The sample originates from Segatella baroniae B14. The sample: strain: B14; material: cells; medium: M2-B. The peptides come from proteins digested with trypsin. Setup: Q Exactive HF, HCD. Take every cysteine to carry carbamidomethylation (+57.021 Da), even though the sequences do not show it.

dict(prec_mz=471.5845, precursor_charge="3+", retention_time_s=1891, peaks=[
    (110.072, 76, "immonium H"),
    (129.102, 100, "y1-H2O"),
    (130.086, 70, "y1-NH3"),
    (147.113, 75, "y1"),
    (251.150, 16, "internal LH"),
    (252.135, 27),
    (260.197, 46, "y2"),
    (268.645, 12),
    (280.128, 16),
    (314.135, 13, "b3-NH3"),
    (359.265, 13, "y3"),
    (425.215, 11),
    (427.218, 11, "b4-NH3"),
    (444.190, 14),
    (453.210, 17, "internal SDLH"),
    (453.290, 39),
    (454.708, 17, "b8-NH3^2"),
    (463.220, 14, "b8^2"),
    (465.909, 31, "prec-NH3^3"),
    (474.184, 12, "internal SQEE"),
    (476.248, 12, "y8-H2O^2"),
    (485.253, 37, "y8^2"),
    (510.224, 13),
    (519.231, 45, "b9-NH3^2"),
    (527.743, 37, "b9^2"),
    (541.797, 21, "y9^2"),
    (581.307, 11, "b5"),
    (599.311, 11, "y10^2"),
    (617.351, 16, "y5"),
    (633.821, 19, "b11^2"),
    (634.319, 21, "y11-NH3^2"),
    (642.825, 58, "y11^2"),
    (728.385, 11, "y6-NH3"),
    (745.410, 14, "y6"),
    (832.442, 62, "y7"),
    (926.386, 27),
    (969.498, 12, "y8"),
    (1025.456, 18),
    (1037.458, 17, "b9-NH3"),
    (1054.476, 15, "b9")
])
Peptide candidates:
1) KSDLHSQEEVLK [99%]
Molecular formula: C60H101N17O22 | Calculated mass: 1411.7307 Da | Precursor error: +0.7 ppm | Share of listed intensity explained: 84% | Bonds covered: 11 of 11 | Neutral mass: 1411.732 Da | Stretches of unproven order: none